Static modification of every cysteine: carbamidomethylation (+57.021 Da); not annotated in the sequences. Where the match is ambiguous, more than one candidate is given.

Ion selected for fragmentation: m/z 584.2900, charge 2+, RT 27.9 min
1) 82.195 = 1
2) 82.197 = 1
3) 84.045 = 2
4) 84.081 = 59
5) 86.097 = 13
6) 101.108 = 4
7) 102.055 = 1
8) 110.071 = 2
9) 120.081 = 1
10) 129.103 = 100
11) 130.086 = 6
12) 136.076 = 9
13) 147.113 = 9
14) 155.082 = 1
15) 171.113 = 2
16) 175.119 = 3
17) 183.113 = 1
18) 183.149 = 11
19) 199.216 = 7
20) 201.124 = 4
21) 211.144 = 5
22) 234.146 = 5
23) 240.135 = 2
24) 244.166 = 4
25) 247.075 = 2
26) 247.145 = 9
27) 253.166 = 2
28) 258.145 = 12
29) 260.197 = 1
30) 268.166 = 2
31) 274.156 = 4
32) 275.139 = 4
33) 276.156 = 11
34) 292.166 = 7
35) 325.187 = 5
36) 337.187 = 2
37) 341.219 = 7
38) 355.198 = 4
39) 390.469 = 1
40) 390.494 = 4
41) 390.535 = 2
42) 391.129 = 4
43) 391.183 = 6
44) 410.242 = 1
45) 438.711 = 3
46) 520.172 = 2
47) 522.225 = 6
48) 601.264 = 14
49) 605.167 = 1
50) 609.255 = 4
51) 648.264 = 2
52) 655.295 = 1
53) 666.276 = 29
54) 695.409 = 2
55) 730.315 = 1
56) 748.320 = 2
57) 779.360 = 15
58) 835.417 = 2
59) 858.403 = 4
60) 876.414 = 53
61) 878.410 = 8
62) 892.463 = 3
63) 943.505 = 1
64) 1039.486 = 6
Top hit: KYPLGSMDEK [99%]
Modifications: none
Elemental formula: C51H82N12O17S
Calculated mass: 1166.5642 Da
Matched intensity: 82%
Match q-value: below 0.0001
What each peak is: 84.045 = E-H2O immonium; 84.081 = K-NH3 immonium; 86.097 = L/I immonium; 101.108 = a1; 102.055 = E immonium; 129.103 = y1-H2O; 130.086 = y1-NH3; 136.076 = Y immonium; 147.113 = y1; 171.113 = internal LG; 183.149 = internal PL-CO; 211.144 = internal PL; 247.075 = internal MD; 258.145 = y2-H2O; 268.166 = internal PLG; 274.156 = b2-H2O; 275.139 = b2-NH3; 276.156 = y2; 292.166 = b2; 355.198 = internal PLGS; 391.129 = internal GSMD; 391.183 = y3; 438.711 = y8^2; 522.225 = y4; 601.264 = internal PLGSMD; 609.255 = y5; 648.264 = y6-H2O; 666.276 = y6; 779.360 = y7; 858.403 = y8-H2O; 876.414 = y8; 1039.486 = y9

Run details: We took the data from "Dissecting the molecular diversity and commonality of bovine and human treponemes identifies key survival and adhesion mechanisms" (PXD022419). The sample: organism: Treponema phagedenis; material: cell pellet. The protease here was trypsin. Instrument | Q Exactive.